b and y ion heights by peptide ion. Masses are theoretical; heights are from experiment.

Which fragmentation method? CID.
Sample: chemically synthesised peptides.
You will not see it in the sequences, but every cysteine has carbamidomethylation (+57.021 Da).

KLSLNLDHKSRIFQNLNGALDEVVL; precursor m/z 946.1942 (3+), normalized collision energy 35
1303.706; I=100 (b23^2+) | 1254.172; I=41 (b22^2+) | 1254.682; I=41 (y22^2+) | 1189.651; I=30 (b21^2+) | 1132.137; I=25 (b20^2+) | 1027.063; I=24 (y18^2+) | 784.456; I=23 (b7) | 1075.595; I=17 (b19^2+) | 1011.566; I=16 (b17^2+) | 898.002; I=10 (b15^2+)
815.451; I=9 (y8) | 840.981; I=8 (b14^2+) | 1353.240; I=8 (b24^2+) | 1141.119; I=7 (y20^2+) | 1354.740; I=6 (y24^2+) | 929.494; I=6 (y9) | 954.544; I=6 (b16^2+) | 776.952; I=5 (b13^2+) | 921.515; I=5 (b8) | 1040.077; I=4 (b18^2+)
1298.198; I=3 (y23^2+) | 687.392; I=3 (y6) | 669.429; I=2 (b6) | 703.417; I=2 (b12^2+) | 894.486; I=2 (y16^2+) | 1049.610; I=2 (b9) | 1198.140; I=2 (y21^2+) | 850.970; I=2 (y15^2+) | 330.239; I=2 (y3) | 1156.621; I=2 (y11)
556.345; I=2 (b5) | 1042.578; I=1 (y10) | 525.309; I=1 (b9^2+) | 1284.679; I=1 (y12) | 1136.642; I=1 (b10) | 958.534; I=1 (y17^2+) | 1431.748; I=1 (y13) | 1084.577; I=1 (y19^2+) | 646.875; I=1 (b11^2+) | 459.281; I=1 (y4)
574.308; I=1 (y5) | 442.302; I=1 (b4) | 1292.743; I=1 (b11) | 1405.827; I=1 (b12) | 329.218; I=1 (b3) | 1544.832; I=1 (y14) | 758.429; I=1 (y7) | 1552.896; I=1 (b13) | 461.261; I=1 (b8^2+) | 335.218; I=1 (b6^2+)
1787.965; I=1 (y16) | 1680.954; I=1 (b14)

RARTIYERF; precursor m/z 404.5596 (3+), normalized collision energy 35
445.746; I=100 (b7^2+) | 614.293; I=68 (y4) | 322.187; I=39 (y2) | 451.230; I=31 (y3) | 192.627; I=28 (b3^2+) | 528.285; I=22 (y8^2+) | 727.377; I=16 (y5) | 307.650; I=15 (y4^2+) | 243.151; I=15 (b4^2+) | 381.224; I=13 (b6^2+)
598.378; I=10 (b5) | 828.425; I=9 (y6) | 166.086; I=7 (y1) | 492.767; I=7 (y7^2+) | 228.146; I=5 (b2) | 226.119; I=5 (y3^2+) | 299.693; I=4 (b5^2+) | 523.796; I=3 (b8^2+) | 364.192; I=3 (y5^2+) | 485.294; I=2 (b4)
384.247; I=2 (b3) | 890.484; I=1 (b7)

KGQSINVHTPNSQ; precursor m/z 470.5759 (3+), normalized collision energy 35
632.326; I=100 (b12^2+) | 588.810; I=34 (b11^2+) | 448.715; I=21 (y8^2+) | 257.653; I=14 (b5^2+) | 641.313; I=14 (y12^2+) | 314.674; I=11 (b6^2+) | 483.262; I=10 (b9^2+) | 147.076; I=10 (y1) | 445.204; I=9 (y4) | 432.738; I=7 (b8^2+)
234.108; I=6 (y2) | 514.298; I=6 (b5) | 401.214; I=6 (b4) | 628.341; I=5 (b6) | 364.208; I=4 (b7^2+) | 531.788; I=3 (b10^2+) | 342.159; I=3 (y6^2+) | 548.773; I=2 (y10^2+) | 348.151; I=2 (y3) | 391.693; I=2 (y7^2+)
612.802; I=2 (y11^2+) | 201.111; I=1 (b4^2+) | 505.257; I=1 (y9^2+) | 186.124; I=1 (b2) | 683.311; I=1 (y6) | 314.182; I=1 (b3) | 896.422; I=1 (y8) | 727.410; I=1 (b7) | 546.252; I=1 (y5) | 864.469; I=1 (b8)
965.516; I=1 (b9) | 782.379; I=1 (y7) | 1062.569; I=1 (b10)

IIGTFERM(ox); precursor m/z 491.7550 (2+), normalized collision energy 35
756.334; I=100 (y6) | 227.175; I=24 (b2) | 598.265; I=14 (y4) | 435.213; I=7 (y7^2+) | 451.197; I=7 (y3) | 699.313; I=5 (y5) | 385.245; I=5 (b4) | 817.457; I=3 (b7) | 869.419; I=3 (y7) | 322.154; I=3 (y2)
284.197; I=2 (b3) | 378.671; I=2 (y6^2+) | 532.313; I=2 (b5) | 166.053; I=1 (y1) | 661.356; I=1 (b6) | 299.636; I=1 (y4^2+) | 350.160; I=1 (y5^2+) | 409.232; I=1 (b7^2+)